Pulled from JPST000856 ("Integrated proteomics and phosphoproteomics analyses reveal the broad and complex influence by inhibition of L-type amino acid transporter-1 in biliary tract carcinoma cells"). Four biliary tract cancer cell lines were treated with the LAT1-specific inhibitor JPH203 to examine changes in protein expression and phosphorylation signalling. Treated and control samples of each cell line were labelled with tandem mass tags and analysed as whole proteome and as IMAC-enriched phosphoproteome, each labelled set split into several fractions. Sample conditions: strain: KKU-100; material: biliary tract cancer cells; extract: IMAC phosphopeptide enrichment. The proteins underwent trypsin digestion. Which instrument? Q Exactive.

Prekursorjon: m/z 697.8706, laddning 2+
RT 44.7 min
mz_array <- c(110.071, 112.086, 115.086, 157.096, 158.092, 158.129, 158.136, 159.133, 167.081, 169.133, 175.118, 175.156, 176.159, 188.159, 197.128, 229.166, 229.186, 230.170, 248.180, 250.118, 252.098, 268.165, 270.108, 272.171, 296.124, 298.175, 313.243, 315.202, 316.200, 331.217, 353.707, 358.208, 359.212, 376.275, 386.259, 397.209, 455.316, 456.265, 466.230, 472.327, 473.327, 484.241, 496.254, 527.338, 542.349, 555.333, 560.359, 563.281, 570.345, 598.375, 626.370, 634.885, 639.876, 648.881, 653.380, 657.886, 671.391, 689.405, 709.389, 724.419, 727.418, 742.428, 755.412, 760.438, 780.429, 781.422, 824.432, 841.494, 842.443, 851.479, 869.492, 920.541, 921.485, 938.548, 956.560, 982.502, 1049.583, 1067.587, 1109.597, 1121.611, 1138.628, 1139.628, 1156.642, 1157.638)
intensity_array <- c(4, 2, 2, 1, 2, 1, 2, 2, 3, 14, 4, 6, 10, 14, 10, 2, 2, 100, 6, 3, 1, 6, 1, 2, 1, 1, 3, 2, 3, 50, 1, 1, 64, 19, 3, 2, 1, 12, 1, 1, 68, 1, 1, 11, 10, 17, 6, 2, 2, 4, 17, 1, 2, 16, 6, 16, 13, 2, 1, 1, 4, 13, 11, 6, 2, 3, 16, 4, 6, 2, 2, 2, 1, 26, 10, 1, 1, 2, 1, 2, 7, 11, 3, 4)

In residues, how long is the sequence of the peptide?
Residue count: 8.

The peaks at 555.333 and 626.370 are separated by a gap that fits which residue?
The residue mass of alanine (A) is 71.037, which matches the gap of 71.037.

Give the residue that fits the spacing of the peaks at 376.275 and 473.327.
The spacing of 97.052 matches proline (P), whose residue mass is 97.053.

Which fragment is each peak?
376.275 y_1 | 473.327 y_2 | 359.212 b_1 | 456.265 b_2 | 555.333 b_3 | 626.370 b_4 | 755.412 b_5 | 455.316 y_2-H2O | 542.349 y_3-H3PO4 | 671.391 y_4-H3PO4 | 742.428 y_5-H3PO4 | 841.494 y_6-H3PO4 | 938.548 y_7-H3PO4 | 824.432 b_6-H3PO4 | 921.485 b_7-H3PO4 | 331.217 a_1 | 527.338 a_3 | 598.375 a_4 | 727.418 a_5 | 648.881 precursor-H3PO4 2+ | 169.133 int. PV-CO | 197.128 int. PV | 268.165 int. PVA | 397.209 int. PVAE | 230.170 whole tag

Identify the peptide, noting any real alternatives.
[TMT6plex]-EPVAES[Phospho]PK[TMT6plex] (prob. 99%)

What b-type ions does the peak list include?
b1, b2, b3, b4 and b5.

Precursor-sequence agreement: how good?
That is an error of +0.5 ppm, since the calculated m/z is 697.8703.

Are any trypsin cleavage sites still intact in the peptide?
None present.

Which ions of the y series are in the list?
y1 and y2.